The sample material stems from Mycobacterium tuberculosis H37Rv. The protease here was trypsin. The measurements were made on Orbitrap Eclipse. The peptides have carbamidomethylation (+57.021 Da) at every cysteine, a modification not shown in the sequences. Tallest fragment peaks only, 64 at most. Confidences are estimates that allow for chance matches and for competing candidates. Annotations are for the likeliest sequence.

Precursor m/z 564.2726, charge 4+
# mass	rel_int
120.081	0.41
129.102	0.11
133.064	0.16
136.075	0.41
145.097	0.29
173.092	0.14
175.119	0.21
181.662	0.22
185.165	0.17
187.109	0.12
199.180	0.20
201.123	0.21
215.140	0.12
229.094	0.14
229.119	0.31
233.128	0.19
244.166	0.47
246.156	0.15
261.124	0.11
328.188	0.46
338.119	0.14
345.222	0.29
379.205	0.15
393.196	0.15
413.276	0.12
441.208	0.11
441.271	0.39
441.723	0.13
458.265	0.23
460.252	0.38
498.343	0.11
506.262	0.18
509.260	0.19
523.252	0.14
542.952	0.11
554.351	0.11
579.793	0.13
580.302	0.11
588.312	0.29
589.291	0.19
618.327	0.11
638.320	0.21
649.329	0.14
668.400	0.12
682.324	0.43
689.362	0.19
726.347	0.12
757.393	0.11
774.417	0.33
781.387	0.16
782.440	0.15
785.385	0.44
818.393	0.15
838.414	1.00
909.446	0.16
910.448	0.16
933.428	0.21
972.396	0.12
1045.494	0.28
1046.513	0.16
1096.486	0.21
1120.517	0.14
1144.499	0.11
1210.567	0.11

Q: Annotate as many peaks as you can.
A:
b6: 785.385
imm. Y: 136.075
imm. F: 120.081
y4: 460.252
y3: 345.222
y5: 588.312
b8: 1045.494
y9: 1096.486
y8: 933.428
y1: 175.119
b5: 638.320
y6: 689.362
y2: 246.156
b6^2: 393.196
y7: 818.393
b8^2: 523.252
b9^2: 579.793
b7^2: 441.723
y12-H2O^2: 726.347
a6: 757.393

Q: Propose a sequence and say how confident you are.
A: RHGWTFPYLYDETQDVAR 99%

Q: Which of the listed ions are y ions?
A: y1, y2, y3, y4, y5, y6, y7, y8 and y9.

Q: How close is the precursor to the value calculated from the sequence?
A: Theoretical m/z 564.2724; mass error +0.4 ppm.

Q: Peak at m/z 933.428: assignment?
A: The annotation at m/z 933.428 is y8, which stands for the last 8 residues (DETQDVAR), charge 1+.

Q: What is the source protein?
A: Conserved protein (Rv1732c, P71990), residues 96 to 113.